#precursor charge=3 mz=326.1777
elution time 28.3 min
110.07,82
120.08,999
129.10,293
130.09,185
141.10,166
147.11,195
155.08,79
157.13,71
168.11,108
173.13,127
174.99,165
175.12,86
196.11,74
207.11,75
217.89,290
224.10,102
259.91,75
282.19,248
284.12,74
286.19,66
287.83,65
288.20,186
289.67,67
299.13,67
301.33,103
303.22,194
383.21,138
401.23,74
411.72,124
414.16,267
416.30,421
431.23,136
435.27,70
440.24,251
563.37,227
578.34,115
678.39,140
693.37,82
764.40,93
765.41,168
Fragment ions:
120.08	imm F
129.10	y1-H2O
130.09	y1-NH3
147.11	y1
155.08	b2
282.19	y4++
286.19	y2-NH3
299.13	b4
303.22	y2
383.21	y6++
414.16	b5
416.30	y3
431.23	y8-H2O++
440.24	y8++
563.37	y4
678.39	y5
Likeliest peptide: PGGSDFLRK
Certainty: strong
Other possibilities: none found
Modifications: none
Formula: C43H69N13O13
Calculated mass: 975.5138 Da
Matched intensity: 60%

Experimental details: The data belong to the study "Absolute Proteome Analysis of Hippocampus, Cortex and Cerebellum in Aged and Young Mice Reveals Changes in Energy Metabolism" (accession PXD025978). The biological material was derived from Mus musculus. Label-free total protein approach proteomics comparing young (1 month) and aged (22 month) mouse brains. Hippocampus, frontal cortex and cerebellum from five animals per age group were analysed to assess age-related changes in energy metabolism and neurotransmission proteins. Experimental condition: strain: C57BL/10J; extract: SDS lysate, MED FASP LysC and trypsin digest. Proteins were digested with trypsin. Data were collected with HCD fragmentation on Q Exactive HF.